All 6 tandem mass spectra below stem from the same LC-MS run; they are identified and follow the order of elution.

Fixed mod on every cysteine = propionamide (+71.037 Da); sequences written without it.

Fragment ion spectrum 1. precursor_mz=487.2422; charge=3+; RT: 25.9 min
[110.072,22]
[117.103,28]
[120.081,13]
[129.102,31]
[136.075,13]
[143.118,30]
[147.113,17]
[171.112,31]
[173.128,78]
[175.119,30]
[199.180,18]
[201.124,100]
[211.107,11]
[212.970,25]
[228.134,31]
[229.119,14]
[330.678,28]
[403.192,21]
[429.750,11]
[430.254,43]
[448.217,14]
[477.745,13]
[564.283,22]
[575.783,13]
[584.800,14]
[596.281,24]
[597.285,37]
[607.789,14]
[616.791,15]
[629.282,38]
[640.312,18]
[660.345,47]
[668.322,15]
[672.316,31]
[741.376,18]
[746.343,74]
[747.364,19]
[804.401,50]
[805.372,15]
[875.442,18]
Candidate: VQEANIHQFM[Oxidation]AR, probability 0.90
Matched peaks:
175.119  y1
668.322  y5
805.372  y6
403.192  y6^2
616.791  y10^2
228.134  b2
607.789  b10^2
741.376  y6-64
584.800  y10-64^2
672.316  y11-17^2
211.107  b2-17
110.072  H immonium
120.081  F immonium

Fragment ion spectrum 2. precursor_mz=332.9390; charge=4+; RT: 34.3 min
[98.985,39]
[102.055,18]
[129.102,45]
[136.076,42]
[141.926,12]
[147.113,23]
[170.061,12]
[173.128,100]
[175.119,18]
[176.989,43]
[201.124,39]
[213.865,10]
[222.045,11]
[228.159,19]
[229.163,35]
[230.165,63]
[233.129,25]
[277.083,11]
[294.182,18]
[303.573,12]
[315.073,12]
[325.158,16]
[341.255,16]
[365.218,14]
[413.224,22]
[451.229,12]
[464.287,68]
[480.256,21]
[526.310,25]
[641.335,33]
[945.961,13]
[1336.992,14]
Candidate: KVLSPYDLTHR, probability 0.99
Matched peaks:
175.119  y1
413.224  y3
526.310  y4
641.335  y5
451.229  y7^2
341.255  b3
136.076  Y immonium

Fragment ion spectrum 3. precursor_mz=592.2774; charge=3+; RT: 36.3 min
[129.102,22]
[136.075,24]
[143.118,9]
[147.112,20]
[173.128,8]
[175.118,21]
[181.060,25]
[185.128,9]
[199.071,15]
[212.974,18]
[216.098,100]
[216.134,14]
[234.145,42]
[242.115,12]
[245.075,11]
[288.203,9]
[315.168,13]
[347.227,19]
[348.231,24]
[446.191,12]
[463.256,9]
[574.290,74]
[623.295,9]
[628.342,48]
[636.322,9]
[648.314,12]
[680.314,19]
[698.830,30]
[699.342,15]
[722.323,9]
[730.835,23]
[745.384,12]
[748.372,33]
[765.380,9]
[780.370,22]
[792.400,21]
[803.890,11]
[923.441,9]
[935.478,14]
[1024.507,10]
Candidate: SQVTNYM[Oxidation]GIEWM[Oxidation]RK, probability 0.99
Matched peaks:
147.112  y1
636.322  y4
765.380  y5
935.478  y7
623.295  y9^2
680.314  y10^2
730.835  y11^2
780.370  y12^2
216.098  b2
315.168  b3
129.102  y1-18
648.314  y10-64^2
722.323  y11-17^2
748.372  y12-64^2
199.071  b2-17
136.075  Y immonium

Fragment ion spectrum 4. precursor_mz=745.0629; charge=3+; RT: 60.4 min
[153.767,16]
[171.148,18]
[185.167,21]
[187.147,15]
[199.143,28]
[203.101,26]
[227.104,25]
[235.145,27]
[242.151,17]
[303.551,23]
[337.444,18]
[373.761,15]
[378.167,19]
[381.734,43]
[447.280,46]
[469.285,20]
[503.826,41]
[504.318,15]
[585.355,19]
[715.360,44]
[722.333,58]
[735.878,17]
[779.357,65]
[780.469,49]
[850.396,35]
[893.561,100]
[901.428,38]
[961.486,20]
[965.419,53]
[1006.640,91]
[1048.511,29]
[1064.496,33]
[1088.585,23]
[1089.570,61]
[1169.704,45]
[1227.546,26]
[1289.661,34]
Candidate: RIAQPTLLLYVDAGPETM[Oxidation]TK, probability 0.90
Matched peaks:
722.333  y6
779.357  y7
850.396  y8
965.419  y9
1064.496  y10
1227.546  y11
469.285  b4
235.145  b4^2
780.469  b7
893.561  b8
447.280  b8^2
1006.640  b9
503.826  b9^2
1169.704  b10
585.355  b10^2
378.167  y3-17
715.360  y7-64
901.428  y9-64
381.734  b7-18^2
227.104  internal PE

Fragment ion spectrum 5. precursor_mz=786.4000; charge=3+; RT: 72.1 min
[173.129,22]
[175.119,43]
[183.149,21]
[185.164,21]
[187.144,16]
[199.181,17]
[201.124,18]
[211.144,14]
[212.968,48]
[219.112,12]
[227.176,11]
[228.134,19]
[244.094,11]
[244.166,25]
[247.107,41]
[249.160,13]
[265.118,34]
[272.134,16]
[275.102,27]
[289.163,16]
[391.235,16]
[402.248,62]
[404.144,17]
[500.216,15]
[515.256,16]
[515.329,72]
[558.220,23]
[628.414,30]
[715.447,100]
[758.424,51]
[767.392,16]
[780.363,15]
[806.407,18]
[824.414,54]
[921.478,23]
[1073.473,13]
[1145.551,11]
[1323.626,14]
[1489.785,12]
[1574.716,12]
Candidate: VQTDPPSVPICDLYPNGVFPK, probability 0.90
Matched peaks:
244.166  y2
391.235  y3
758.424  y7
767.392  y13^2
228.134  b2
824.414  b8
921.478  b9
1323.626  b12
806.407  b8-18
500.216  internal PICD

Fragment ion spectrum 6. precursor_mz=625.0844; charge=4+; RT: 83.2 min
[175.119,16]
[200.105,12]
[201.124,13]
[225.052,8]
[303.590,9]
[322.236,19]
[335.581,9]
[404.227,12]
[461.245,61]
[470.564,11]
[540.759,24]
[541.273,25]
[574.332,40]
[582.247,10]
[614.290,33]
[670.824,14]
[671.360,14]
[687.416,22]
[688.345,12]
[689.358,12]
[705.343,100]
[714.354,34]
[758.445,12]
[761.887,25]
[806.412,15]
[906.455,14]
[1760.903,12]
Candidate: RDGADIHSDLFISIAQAILGGTAR, probability 0.90
Matched peaks:
175.119  y1
404.227  y4
461.245  y5
574.332  y6
687.416  y7
758.445  y8
540.759  b10^2
614.290  b11^2
670.824  b12^2
714.354  b13^2
806.412  b15^2
705.343  b13-18^2
761.887  b14-18^2
200.105  internal AQ
201.124  internal IS

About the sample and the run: The biological source of the sample is Bos taurus. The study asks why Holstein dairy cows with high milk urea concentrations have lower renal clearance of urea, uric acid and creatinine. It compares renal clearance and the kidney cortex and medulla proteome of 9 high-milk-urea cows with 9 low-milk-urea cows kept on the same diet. The proteins had been digested by trypsin. The instrument was Q Exactive HF.